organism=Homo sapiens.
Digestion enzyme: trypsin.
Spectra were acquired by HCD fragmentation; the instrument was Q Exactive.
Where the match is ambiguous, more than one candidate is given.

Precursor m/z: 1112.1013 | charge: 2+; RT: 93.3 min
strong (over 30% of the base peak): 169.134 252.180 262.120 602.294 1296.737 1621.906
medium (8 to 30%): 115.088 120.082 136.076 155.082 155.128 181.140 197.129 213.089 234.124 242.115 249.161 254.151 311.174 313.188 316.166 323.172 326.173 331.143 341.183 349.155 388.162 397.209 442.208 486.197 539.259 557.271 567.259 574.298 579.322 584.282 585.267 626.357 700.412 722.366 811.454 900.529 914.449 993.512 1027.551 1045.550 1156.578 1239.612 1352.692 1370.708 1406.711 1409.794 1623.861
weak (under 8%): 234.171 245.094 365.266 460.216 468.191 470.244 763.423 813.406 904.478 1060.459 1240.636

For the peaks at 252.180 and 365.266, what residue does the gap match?
Gap 113.086: leucine or isoleucine (L/I), residue mass 113.084.

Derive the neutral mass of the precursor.
The expression (m/z − 1.00728) × 2 evaluates to 2222.188 Da.

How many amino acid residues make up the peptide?
Residues: 21.

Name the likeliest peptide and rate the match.
NFSGPVPDLPEGITVAYTIPK[+8.0142] [firm]

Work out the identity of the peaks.
120.082 = imm. F | 136.076 = imm. Y | 155.082 = int. GP | 155.128 = y1+ | 169.134 = int. PV-CO | 197.129 = int. PV | 213.089 = int. PD | 234.124 = a2+ | 234.171 = y2-H2O+ | 242.115 = int. SGP | 245.094 = b2-NH3+ | 252.180 = y2+ | 254.151 = int. GPV | 262.120 = b2+ | 326.173 = int. PDL | 331.143 = b3-H2O+ | 341.183 = int. SGPV | 349.155 = b3+ | 365.266 = y3+ | 388.162 = b4-H2O+ | 397.209 = int. LPEG | 486.197 = b5-NH3+ | 574.298 = a6+ | 584.282 = b6-H2O+ | 585.267 = b6-NH3+ | 602.294 = b6+ | 700.412 = y6+ | 811.454 = y15++ | 900.529 = y8+ | 1296.737 = y12+ | 1406.711 = b14-H2O+ | 1409.794 = y13+ | 1621.906 = y15+

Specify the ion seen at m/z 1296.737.
What appears at m/z 1296.737 is y12+, namely the last 12 residues (PEGITVAYTIPK), charge 1+.

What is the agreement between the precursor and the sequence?
Error in ppm: +7.5 (calculated m/z 1112.0930).

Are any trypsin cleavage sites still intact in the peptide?
Zero missed sites.